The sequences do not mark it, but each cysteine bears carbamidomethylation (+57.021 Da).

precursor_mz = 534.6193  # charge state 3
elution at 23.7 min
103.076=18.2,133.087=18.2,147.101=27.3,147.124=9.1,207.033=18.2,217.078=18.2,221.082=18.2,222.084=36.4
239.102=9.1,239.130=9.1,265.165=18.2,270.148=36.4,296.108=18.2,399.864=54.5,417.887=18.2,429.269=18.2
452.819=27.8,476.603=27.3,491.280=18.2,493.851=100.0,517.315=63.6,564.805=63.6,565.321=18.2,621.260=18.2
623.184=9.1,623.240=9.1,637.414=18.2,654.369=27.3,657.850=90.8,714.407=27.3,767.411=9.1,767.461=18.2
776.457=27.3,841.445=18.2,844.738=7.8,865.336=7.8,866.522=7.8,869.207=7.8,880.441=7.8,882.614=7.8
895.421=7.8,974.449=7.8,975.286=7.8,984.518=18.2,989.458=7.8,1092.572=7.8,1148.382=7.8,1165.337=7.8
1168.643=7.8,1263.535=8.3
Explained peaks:
mz,ion
654.369,y5
767.461,y6 +L
866.522,y7 +V
491.280,y8++ +D
564.805,y9++ +F
657.850,y10++ +W
714.407,y11++ +L
270.148,b3-H2O
Rank 1: SSLWFDVLNKHQK
Match probability: 99%
Formula: C74H112N20O20
Matched intensity: 27%
Backbone bonds with an ion: 7 of 12
Precursor neutral mass: 1600.836 Da
Order not fixed by the main ion series: N9-K13

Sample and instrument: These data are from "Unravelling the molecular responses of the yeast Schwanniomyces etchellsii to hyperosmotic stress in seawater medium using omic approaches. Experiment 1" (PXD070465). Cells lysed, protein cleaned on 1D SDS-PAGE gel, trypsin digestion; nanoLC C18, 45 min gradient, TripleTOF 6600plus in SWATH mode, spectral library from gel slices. The sample: organism: Schwanniomyces etchellsii; strain: CECT 11406; material: yeast cells. For digestion, trypsin was used. Instrument used: TripleTOF 6600+.